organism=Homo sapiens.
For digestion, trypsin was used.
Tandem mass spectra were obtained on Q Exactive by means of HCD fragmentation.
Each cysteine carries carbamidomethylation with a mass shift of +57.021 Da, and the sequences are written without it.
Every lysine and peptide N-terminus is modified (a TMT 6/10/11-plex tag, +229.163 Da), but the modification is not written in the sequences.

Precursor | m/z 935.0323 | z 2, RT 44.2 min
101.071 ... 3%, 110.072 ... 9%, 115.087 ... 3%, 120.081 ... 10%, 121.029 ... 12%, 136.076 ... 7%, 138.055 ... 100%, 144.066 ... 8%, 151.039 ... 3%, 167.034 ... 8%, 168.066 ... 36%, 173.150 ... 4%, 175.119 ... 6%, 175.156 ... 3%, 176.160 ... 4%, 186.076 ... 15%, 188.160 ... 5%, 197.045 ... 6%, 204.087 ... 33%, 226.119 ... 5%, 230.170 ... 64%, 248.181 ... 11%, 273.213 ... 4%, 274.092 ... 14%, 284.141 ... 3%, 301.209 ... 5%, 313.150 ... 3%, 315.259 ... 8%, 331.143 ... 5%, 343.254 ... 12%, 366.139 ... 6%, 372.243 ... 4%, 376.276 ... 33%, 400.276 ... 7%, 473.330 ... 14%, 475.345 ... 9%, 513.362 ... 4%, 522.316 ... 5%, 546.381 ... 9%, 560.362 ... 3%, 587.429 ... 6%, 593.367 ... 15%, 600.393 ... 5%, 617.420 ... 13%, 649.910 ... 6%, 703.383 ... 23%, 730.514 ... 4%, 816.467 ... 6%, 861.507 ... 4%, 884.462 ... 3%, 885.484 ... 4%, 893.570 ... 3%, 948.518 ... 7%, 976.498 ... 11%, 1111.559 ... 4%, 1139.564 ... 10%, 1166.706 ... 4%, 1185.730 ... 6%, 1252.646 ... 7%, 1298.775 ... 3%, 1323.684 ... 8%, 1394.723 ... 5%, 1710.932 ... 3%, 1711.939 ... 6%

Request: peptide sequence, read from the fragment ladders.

At charge 2+, a precursor m/z of 935.0323 gives a neutral mass of 1868.050 Da.

The y series goes from the C-terminus, and its starting value is water plus a proton (19.018):
y1 376.276: +357.258 = K(+229.16)
y2 475.345: +99.069 = V
y3 546.381: +71.036 = A
y4 617.420: +71.039 = A
y6 893.570: +276.150 = maybe L/I + Y; order not shown
Gap between the last y ion and the whole peptide (MH+): 975.49 = a gap of unknown composition

Here is the b series, read from the N-terminus and starting from a proton (1.007):
b1 343.254: +342.247 = L/I with the terminal +229.16
b2 400.276: +57.022 = G
b 703.383: +303.107 = a gap of unknown composition
b 816.467: +113.084 = L/I
b 976.498: +160.031 = C(+57.02)
b 1139.564: +163.066 = Y
b 1252.646: +113.082 = L/I
b 1323.684: +71.038 = A
b 1394.723: +71.039 = A
MH+ - H2O - last b ion: 456.32 = maybe K(+229.16) + V; order not shown

Putting the steps together: LG[303.107 Da]LCYLAAVK. This is not a full sequence. Mass does not tell L from I, so L stands for either.

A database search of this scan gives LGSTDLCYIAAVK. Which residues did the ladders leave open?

303.107: STD, 303.107 by calculation
Its calculated mass is 1868.048 Da, and the precursor gives 1868.050.

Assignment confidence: 99%
Matched peaks: y1 at 376.28, y2 at 475.35, y3 at 546.38, y4 at 617.42, y6 at 893.57, b1 at 343.25, b2 at 400.28, b5 at 703.38, b6 at 816.47, b7 at 976.50, b8 at 1139.56, b9 at 1252.65, b10 at 1323.68, b11 at 1394.72, y4-NH3 at 600.39, a1 at 315.26, Y immonium at 136.08, tag ion at 230.17